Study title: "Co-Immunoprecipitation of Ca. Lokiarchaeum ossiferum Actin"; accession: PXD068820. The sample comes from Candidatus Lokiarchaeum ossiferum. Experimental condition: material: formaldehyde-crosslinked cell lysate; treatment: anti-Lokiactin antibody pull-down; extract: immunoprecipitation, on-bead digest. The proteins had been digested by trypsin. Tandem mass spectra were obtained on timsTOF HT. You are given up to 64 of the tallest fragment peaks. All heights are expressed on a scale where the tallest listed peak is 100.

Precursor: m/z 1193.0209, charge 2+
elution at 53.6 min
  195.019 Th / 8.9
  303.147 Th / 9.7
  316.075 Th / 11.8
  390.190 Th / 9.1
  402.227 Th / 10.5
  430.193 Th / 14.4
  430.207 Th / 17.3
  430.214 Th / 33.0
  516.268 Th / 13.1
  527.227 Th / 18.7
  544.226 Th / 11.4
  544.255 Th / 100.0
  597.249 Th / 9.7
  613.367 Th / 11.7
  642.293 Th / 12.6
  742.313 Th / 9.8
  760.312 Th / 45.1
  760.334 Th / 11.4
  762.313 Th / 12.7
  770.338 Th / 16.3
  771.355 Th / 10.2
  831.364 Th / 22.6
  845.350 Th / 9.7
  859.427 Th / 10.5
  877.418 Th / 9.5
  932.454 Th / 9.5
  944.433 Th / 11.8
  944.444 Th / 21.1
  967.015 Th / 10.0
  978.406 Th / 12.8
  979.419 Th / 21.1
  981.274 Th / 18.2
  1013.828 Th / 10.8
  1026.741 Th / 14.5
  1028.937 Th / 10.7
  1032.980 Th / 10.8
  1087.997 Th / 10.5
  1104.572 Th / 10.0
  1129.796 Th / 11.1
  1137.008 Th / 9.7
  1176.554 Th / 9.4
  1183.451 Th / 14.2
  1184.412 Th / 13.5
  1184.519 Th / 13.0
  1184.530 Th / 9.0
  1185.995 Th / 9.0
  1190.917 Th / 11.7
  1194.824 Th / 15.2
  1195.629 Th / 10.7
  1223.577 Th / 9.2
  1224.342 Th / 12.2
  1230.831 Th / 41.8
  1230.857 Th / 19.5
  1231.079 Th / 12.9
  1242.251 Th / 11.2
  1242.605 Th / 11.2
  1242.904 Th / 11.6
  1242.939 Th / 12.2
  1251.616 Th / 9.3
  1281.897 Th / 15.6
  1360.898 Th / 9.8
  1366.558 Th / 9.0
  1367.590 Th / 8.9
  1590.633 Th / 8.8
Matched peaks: y5 at 597.249, y6 at 760.312, y7 at 831.364, y8 at 944.433, y16++ at 978.406, b4 at 430.214, b5 at 544.255, b7 at 770.338, y6-H2O at 742.313, b5-NH3 at 527.227, a3 at 303.147, prec-NH3++ at 1184.519
Assignment: C(cam)GLVNPESYEEYLAYDDGYK
Probability: 90%
Mods: carbamidomethylation on C1
Elemental formula: C106H149N23O38S
Error: +4.9 ppm
Matched intensity: 32%
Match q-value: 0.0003
Species: Candidatus Lokiarchaeum
Neutral mass: 2384.027 Da